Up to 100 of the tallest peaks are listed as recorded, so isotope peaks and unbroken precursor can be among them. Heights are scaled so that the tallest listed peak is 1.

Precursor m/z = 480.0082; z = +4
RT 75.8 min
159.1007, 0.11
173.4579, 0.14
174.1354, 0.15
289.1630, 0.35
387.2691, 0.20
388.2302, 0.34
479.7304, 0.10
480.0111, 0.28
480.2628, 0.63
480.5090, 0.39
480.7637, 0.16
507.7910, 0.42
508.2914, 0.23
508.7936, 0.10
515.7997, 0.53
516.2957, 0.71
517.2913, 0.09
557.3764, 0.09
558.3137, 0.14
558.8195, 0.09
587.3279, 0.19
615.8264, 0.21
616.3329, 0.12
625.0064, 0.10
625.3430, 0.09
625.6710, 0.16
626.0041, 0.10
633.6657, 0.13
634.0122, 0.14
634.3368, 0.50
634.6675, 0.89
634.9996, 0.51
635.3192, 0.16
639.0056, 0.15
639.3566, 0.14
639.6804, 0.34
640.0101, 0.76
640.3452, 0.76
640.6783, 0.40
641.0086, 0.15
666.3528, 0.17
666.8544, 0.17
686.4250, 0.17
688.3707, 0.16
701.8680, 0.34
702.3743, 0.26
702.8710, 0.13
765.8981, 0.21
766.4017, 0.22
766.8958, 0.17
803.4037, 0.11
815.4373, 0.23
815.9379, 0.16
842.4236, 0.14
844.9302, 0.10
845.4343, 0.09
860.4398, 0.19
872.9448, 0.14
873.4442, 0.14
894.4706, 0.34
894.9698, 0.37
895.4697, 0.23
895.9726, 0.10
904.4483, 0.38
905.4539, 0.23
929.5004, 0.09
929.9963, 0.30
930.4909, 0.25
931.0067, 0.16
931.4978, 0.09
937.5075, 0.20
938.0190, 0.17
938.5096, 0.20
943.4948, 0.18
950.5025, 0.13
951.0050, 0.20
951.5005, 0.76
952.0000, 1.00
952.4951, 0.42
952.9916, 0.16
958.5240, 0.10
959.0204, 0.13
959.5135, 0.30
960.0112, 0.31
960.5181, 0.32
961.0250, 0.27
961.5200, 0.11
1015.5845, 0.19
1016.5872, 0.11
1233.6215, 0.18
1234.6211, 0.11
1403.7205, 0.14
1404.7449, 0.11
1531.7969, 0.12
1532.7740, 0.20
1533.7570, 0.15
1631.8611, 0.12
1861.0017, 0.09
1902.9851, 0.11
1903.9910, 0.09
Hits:
* RDVQATDTSIEELGRVK (very strong, 99%)
Elemental formula: C79H137N25O30
Calculated mass: 1915.9963 Da
Precursor mass error: +3.8 ppm
Intensity explained: 37%
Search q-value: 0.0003
Protein: Stomatin-like protein 2, mitochondrial (Stoml2, Q99JB2)
Protein positions: 335-351
Protein's organism: Mus musculus
Residues whose order the peaks leave open: S9-E11, E12-G14
Marked peaks: c4 at 516.30; z9^2 at 507.79; c8 at 904.45; c16^2+i at 894.97; c2 at 289.16; c3 at 388.23; c16^2 at 894.47; z13^2 at 701.87; precursor^4 at 480.01; z13^2+i at 702.37; z15^2 at 815.44; c16^2+2i at 895.47; z9^2+i at 508.29; c8+i at 905.45; z14^2+i at 766.40; z14^2 at 765.90; z11^2 at 615.83; c14 at 1532.77; c5 at 587.33; z9+H at 1015.58; c11 at 1233.62; z12^2 at 666.35; z12^2+i at 666.85; z6+H at 686.43; c6 at 688.37; z15^2+i at 815.94; c1 at 174.14; z16^2+i at 873.44; z10^2 at 558.31; z16^2 at 872.94; z13^2+2i at 702.87; z14+H at 1531.80; z11^2+i at 616.33; c7 at 803.40; z9+H+i at 1016.59; c11+i at 1234.62; z9^2+2i at 508.79; c16^2+3i at 895.97; c15^2 at 844.93; c15^2+i at 845.43; z5+H at 557.38; z10^2+i at 558.82

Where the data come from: In terms of species, the sample is from Mus musculus. Experimental condition: run type: fraction series; strain: C57BL/6; material: cerebellum; extract: synaptosome fraction; treatment: DSSO cross-linking; fraction: SCX fraction 19. Enzyme: trypsin. MS instrument: LTQ Orbitrap Elite | fragmentation: ETD.